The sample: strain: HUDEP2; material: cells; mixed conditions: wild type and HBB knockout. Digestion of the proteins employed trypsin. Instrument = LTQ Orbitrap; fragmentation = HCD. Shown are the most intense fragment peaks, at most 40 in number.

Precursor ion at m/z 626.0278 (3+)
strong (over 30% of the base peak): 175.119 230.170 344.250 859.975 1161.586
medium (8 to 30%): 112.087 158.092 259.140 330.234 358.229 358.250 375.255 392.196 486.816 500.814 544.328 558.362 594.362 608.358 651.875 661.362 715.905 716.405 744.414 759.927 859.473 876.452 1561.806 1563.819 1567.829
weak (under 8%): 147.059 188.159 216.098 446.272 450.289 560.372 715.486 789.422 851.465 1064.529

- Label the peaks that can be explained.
  - y1, 175.12
- y4, 446.27
- y6, 661.36
- y7, 789.42
- y8, 876.45
- y10, 1064.53
- y11, 1161.59
- y12 2+, 759.93
- b1, 358.23
- b2, 715.49
- b2 2+, 358.25
- b4 2+, 450.29
- b5 2+, 500.81
- b6 2+, 544.33
- b7 2+, 608.36
- b8 2+, 651.88
- b9 2+, 715.91
- b10 2+, 744.41
- y1-NH3, 158.09
- y2-NH3, 259.14
- a1, 330.23
- int. SQ, 216.10
- Imm-R-NH3, 112.09
- tag ion, 230.17
- b9 2+ M+1, 716.41

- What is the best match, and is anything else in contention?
  (tmt)-QK(tmt)PSTSQSQGLTR 99%

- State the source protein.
  Abscission/NoCut checkpoint regulator (ZFYVE19, Q96K21), residues 160 to 172.